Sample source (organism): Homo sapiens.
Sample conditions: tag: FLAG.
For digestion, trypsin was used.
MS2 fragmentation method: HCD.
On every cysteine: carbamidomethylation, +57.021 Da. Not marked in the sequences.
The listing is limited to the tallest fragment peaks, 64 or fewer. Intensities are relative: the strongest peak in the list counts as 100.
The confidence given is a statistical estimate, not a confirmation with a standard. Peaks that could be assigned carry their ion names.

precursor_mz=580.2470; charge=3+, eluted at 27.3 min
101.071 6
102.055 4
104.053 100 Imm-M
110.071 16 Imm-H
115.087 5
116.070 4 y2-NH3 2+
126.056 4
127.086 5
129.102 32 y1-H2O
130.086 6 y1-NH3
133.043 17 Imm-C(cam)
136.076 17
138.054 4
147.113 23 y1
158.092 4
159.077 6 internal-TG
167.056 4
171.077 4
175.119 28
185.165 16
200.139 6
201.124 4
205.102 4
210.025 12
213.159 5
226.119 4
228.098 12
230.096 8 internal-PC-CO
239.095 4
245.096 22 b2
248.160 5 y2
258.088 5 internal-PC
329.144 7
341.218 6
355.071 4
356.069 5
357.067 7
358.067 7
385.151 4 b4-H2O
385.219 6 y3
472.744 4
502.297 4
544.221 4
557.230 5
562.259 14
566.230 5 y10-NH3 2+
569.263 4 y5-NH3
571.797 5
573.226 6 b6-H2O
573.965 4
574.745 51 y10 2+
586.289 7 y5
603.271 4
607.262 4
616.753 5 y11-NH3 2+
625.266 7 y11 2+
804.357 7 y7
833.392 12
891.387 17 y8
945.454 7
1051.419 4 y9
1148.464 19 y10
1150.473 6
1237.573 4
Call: [Acetyl]-AMTGSTPCSSMSNHTK
Probability correct: 0.99
Close rivals: -
Calculated monoisotopic mass: 1737.7120 Da
Explained intensity: 59%
Backbone bonds with an ion: 10 of 15
Order not fixed by the main ion series: A1-M2, T3-S5, S10-M11, S12-N13